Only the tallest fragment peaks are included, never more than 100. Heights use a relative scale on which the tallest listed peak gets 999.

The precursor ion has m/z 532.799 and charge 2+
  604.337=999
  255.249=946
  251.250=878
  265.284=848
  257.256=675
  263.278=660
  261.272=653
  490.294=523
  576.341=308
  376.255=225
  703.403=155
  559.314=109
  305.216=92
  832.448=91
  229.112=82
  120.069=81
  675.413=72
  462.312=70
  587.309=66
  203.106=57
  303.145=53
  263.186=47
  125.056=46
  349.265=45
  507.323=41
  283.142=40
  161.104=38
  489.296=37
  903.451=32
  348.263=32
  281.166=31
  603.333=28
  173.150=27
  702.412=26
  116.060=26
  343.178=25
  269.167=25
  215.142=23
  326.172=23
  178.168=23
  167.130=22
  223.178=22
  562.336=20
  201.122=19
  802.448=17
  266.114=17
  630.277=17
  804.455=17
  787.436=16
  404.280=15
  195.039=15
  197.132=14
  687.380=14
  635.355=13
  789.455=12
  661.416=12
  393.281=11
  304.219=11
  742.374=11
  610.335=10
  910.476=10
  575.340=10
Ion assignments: 376.255 (b1+), 490.294 (b2+), 604.337 (b3+), 703.403 (b4+), 832.448 (b5+), 215.142 (y2-H2O+), 587.309 (b3-NH3+), 576.341 (a3+), 675.413 (a4+), 804.455 (a5+), 305.216 (cleaved tag)
Proposed sequence: (tmtpro)-ANNVELT
How sure: fair
Other contenders: none
Precursor neutral mass: 1063.583 Da

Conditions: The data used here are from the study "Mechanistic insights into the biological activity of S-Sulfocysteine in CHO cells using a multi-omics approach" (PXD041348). The sample under study is from Cricetulus griseus. Experimental condition: run type: fraction series; strain: CHO-K1 GS; material: cells; extract: tryptic peptides, high pH reversed-phase fraction; fraction: fraction 1. Digestion protease: trypsin. Which instrument? timsTOF Pro.